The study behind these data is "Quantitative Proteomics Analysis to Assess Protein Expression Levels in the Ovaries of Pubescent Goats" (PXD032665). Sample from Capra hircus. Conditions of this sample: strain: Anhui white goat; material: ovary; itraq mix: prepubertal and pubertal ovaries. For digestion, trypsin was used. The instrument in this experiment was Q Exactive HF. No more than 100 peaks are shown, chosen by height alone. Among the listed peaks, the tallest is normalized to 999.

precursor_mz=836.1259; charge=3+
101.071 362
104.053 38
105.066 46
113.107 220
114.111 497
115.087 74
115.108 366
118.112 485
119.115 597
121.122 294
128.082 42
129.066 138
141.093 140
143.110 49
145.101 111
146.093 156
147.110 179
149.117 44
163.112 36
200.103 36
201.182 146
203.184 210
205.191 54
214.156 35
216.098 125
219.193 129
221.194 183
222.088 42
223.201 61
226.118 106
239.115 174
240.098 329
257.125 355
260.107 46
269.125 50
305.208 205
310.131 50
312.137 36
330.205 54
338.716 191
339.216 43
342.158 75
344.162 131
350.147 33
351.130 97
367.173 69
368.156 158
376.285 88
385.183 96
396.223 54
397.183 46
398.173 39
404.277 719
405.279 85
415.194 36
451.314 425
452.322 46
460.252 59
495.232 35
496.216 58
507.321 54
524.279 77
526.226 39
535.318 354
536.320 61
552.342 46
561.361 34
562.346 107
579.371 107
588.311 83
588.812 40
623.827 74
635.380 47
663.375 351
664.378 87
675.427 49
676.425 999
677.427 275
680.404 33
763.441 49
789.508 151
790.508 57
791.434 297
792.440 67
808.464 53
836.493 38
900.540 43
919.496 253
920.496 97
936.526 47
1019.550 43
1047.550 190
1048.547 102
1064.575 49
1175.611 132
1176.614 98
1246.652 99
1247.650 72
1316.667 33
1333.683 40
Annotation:
  451.314 y1 +K[iTRAQ8plex]
  579.371 y2 +Q
  676.425 y3 +P
  338.716 y3++
  789.508 y4 +L
  404.277 b1 +[iTRAQ8plex]-V
  535.318 b2 +M
  663.375 b3 +Q
  791.434 b4 +Q
  919.496 b5 +Q
  1047.550 b6 +Q
  1175.611 b7 +Q
  1246.652 b8 +A
  1333.683 b9 +S
  561.361 y2-H2O
  562.346 y2-NH3
  330.205 y3-NH3++
  900.540 y5-NH3
  1316.667 b9-NH3
  376.285 a1
  507.321 a2
  635.380 a3
  763.441 a4
  1019.550 a6
  200.103 int. QA
  216.098 int. SQ
  226.118 int. PQ
  257.125 int. QQ
  260.107 int. MQ
  385.183 int. QQQ
  415.194 int. QQAS
  101.071 imm. Q
  104.053 imm. M
  305.208 cleaved tag
  113.107 reporter
  114.111 reporter
  115.108 reporter
  118.112 reporter
  119.115 reporter
  121.122 reporter
  339.216 y3++ isotope
  405.279 b1 isotope
  452.322 y1 isotope
  536.320 b2 isotope
  664.378 b3 isotope
  677.427 y3 isotope
  790.508 y4 isotope
  792.440 b4 isotope
  920.496 b5 isotope
  1048.547 b6 isotope
  1176.614 b7 isotope
  1247.650 b8 isotope
Ranking:
1. [iTRAQ8plex]-VMQQQQQASQQQLPQK[iTRAQ8plex] (near certain, 99%)
PTMs: an iTRAQ 8-plex tag on the N-terminus and an iTRAQ 8-plex tag on K16
Cleavages seen: 13 of 15
From protein: Splicing factor 3A subunit 1 (SF3A1, A0A452F5T9)
Order taken from the database: none